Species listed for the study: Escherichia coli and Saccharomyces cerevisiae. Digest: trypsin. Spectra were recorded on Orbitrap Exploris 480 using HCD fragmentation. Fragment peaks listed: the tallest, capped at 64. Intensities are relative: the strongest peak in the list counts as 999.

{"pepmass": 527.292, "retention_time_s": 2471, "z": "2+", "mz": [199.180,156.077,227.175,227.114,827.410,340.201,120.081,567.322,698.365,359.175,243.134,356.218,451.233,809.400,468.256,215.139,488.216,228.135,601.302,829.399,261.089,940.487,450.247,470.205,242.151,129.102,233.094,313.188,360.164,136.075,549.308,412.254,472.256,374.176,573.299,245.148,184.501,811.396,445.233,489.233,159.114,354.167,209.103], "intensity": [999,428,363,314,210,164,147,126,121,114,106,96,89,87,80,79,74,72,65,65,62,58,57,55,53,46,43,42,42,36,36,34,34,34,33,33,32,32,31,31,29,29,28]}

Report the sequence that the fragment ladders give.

Neutral mass 1052.569 Da (precursor m/z 527.292, 2+).

The y series is read from the C-terminus and starts from water plus a proton (19.018):
y1 156.077: +137.059 = H
y2 227.114: +71.037 = A
y3 340.201: +113.087 = L/I
y4 468.256: +128.055 = Q
y5 567.322: +99.066 = V
y6 698.365: +131.043 = M
y7 827.410: +129.045 = E
y8 940.487: +113.077 = L/I
MH+ minus the last y ion: 113.09 = L/I

From a start of one proton (1.007), the b ions read from the N-terminal end:
b2 227.175: +226.168 = possibly L/I + L/I
b3 356.218: +129.043 = E

The peptide that matches is LLEMVQLAH, with a calculated mass of 1052.569 Da. The ladders do not distinguish L from I.

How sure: 99%
Explained peaks: a2 at 199.180, y1 at 156.077, b2 at 227.175, y2 at 227.114, y7 at 827.410, y3 at 340.201, y5 at 567.322, y6 at 698.365, MVQ internal at 359.175, LE internal at 243.134, b3 at 356.218, y4-NH3 at 451.233, y7-H2O at 809.400, y4 at 468.256, LE-CO internal at 215.139, EMVQ internal at 488.216, VQ internal at 228.135, EM internal at 261.089, y8 at 940.487, y4-H2O at 450.247, QL internal at 242.151, EM-CO internal at 233.094, QLA internal at 313.188, VQLA internal at 412.254, MVQL internal at 472.256, LEM internal at 374.176, y2-H2O at 209.103